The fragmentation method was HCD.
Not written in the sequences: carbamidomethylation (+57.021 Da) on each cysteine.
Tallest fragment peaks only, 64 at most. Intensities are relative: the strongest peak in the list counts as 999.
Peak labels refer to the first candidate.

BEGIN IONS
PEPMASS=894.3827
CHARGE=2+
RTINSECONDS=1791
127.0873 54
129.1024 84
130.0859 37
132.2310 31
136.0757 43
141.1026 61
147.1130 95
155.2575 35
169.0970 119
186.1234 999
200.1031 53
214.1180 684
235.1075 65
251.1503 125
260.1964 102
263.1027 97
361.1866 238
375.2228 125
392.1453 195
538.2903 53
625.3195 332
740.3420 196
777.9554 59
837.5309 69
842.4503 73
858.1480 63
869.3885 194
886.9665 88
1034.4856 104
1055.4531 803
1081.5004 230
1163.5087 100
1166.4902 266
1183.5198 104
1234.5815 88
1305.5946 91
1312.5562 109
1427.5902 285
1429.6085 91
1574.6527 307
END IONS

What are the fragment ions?
186.1234: a2+
1055.4531: y9+
214.1180: b2+
625.3195: y5+
1574.6527: y13+
1427.5902: y12+
1166.4902: y10-NH3+
361.1866: b3+
740.3420: y6+
392.1453: FDE internal
869.3885: y7+
375.2228: y3+
1312.5562: y11+
1183.5198: y10+
260.1964: y2+
263.1027: FD internal
147.1130: y1+
129.1024: y1-H2O+
235.1075: FD-CO internal
538.2903: y4+
136.0757: imm(Y)
130.0859: y1-NH3+

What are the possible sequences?
NVFDEQGEEDSYDLK 99%

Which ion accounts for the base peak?
m/z 186.1234 = a2+; the first 2 residues (NV), charge 1+, minus CO.

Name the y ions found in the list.
y1, y2, y3, y4, y5, y6, y7, y9, y10, y11, y12 and y13.

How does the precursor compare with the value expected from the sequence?
Theory gives m/z 894.3840; the error is then -1.4 ppm.

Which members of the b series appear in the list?
b2 and b3.